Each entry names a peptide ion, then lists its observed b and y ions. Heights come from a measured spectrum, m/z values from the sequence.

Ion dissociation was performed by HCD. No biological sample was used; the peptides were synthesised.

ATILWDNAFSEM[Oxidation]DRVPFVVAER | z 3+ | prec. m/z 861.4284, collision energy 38
173.092; 29 <b2> / 175.119; 92 <y1> / 286.176; 29 <b3> / 304.162; 11 <y2> /
375.199; 15 <y3> / 399.260; 3 <b4> / 409.232; 3 <y7++> / 474.267; 15 <y4> /
536.817; 76 <y9++> / 573.336; 6 <y5> / 585.340; 5 <b5> / 594.330; 12 <y10++> /
700.366; 3 <b6> / 720.404; 3 <y6> / 732.369; 3 <y12++> / 775.885; 9 <y13++> /
817.457; 100 <y7> / 849.419; 11 <y14++> / 885.446; 5 <b8> / 916.525; 29 <y8> /
941.959; 6 <y16++> / 999.473; 14 <y17++> / 1072.626; 3 <y9> / 1092.513; 12 <y18++>

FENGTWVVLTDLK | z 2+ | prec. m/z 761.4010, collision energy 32
147.113; 23 <y1> / 260.197; 45 <y2> / 277.118; 75 <b2> / 375.224; 21 <y3> /
391.161; 6 <b3> / 448.183; 3 <b4> / 476.271; 50 <y4> / 589.356; 73 <y5> /
688.424; 92 <y6> / 787.492; 74 <y7> / 973.572; 100 <y8> / 1074.619; 26 <y9> /
1131.641; 36 <y10> / 1245.684; 65 <y11> / 1374.726; 10 <y12>

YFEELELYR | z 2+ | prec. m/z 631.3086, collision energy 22
175.119; 11 <y1> / 311.139; 100 <b2> / 338.182; 20 <y2> / 347.200; 1 <y5++> /
440.182; 25 <b3> / 451.266; 21 <y3> / 476.243; 5 <y7++> / 549.777; 13 <y8++> /
569.224; 16 <b4> / 580.309; 39 <y4> / 682.308; 8 <b5> / 693.393; 30 <y5> /
811.351; 4 <b6> / 822.436; 33 <y6> / 924.435; 3 <b7> / 951.478; 98 <y7> /
1087.498; 1 <b8> / 1098.547; 13 <y8>

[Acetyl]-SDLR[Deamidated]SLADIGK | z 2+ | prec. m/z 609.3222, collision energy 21
204.134; 42 <y2> / 245.077; 3 <b2> / 317.218; 7 <y3> / 358.161; 63 <b3> /
430.745; 5 <y8++> / 432.245; 19 <y4> / 487.287; 14 <y9++> / 503.282; 27 <y5> /
515.246; 11 <b4> / 536.269; 5 <b10++> / 544.801; 7 <y10++> / 602.278; 6 <b5> /
616.366; 19 <y6> / 703.398; 100 <y7> / 786.399; 7 <b7> / 860.484; 39 <y8> /
1014.510; 4 <b9>

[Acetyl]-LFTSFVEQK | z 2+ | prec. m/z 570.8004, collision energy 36
147.113; 25 <y1> / 275.171; 52 <y2> / 303.170; 46 <b2> / 325.679; 2 <y5++> /
404.214; 52 <y3> / 419.719; 1 <y7++> / 491.250; 1 <b4> / 503.282; 42 <y4> /
650.351; 45 <y5> / 737.383; 100 <y6> / 838.430; 78 <y7> / 985.499; 17 <y8>

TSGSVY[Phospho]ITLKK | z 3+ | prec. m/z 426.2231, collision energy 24
147.113; 15 <y1> / 189.087; 21 <b2> / 245.173; 1 <y4++> / 275.208; 6 <y2> /
388.292; 7 <y3> / 423.230; 8 <y6++> / 472.764; 23 <y7++> / 489.340; 12 <y4> /
516.280; 25 <y8++> / 544.791; 100 <y9++> / 565.778; 1 <b10++> / 588.307; 58 <y10++> /
602.424; 10 <y5> / 675.239; 3 <b6> / 788.323; 1 <b7> / 845.453; 22 <y6> /
944.522; 6 <y7>

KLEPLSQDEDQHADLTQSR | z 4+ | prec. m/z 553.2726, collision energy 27
175.119; 1 <y1> / 242.186; 3 <b2> / 246.132; 1 <y4++> / 262.151; 3 <y2> /
291.186; 4 <b5++> / 334.703; 6 <b6++> / 371.229; 24 <b3> / 390.210; 8 <y3> /
464.236; 7 <y8++> / 468.282; 36 <b4> / 472.211; 1 <y12+++> / 491.257; 8 <y4> /
514.897; 4 <y13+++> / 520.767; 2 <b9++> / 528.265; 9 <y9++> / 543.908; 6 <y14+++> /
581.366; 45 <b5> / 585.779; 20 <y10++> / 604.341; 6 <y5> / 613.954; 13 <y16+++> /
650.300; 26 <y11++> / 668.398; 14 <b6> / 707.813; 100 <y12++> / 719.368; 8 <y6> /
771.843; 18 <y13++> / 790.405; 10 <y7> / 796.456; 2 <b7> / 803.871; 3 <b14++> /
815.359; 27 <y14++> / 860.413; 2 <b15++> / 911.483; 2 <b8> / 927.464; 5 <y8>

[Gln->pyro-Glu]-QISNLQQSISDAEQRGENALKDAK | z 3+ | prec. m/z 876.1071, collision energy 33
147.113; 28 <y1> / 218.150; 34 <y2> / 225.123; 16 <b2> / 312.155; 23 <b3> /
333.177; 38 <y3> / 426.198; 84 <b4> / 461.272; 21 <y4> / 539.282; 100 <b5> /
551.304; 4 <y10++> / 574.356; 7 <y5> / 615.333; 9 <y11++> / 645.393; 4 <y6> /
667.341; 8 <b6> / 679.855; 4 <y12++> / 715.373; 33 <y13++> / 759.436; 8 <y7> /
772.887; 11 <y14++> / 795.400; 8 <b7> / 816.403; 63 <y15++> / 872.945; 29 <y16++> /
916.461; 76 <y17++> / 980.490; 55 <y18++> / 1026.983; 14 <b19++> / 1044.519; 41 <y19++> /
1083.525; 10 <b20++> / 1101.062; 7 <y20++> / 1229.660; 5 <y11> / 1429.739; 7 <y13>

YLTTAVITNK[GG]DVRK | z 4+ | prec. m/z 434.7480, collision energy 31
147.113; 10 <y1> / 201.645; 9 <y3++> / 277.155; 39 <b2> / 378.202; 9 <b3> /
380.227; 11 <y5++> / 402.282; 24 <y3> / 437.249; 20 <y6++> / 479.250; 19 <b4> /
487.279; 7 <y12+++> / 487.773; 67 <y7++> / 544.315; 87 <y8++> / 550.287; 11 <b5> /
593.849; 51 <y9++> / 629.367; 100 <y10++> / 649.356; 3 <b6> / 679.891; 46 <y11++> /
730.415; 21 <y12++> / 759.447; 26 <y5> / 873.490; 26 <y6> / 974.538; 42 <y7> /
1087.622; 13 <y8>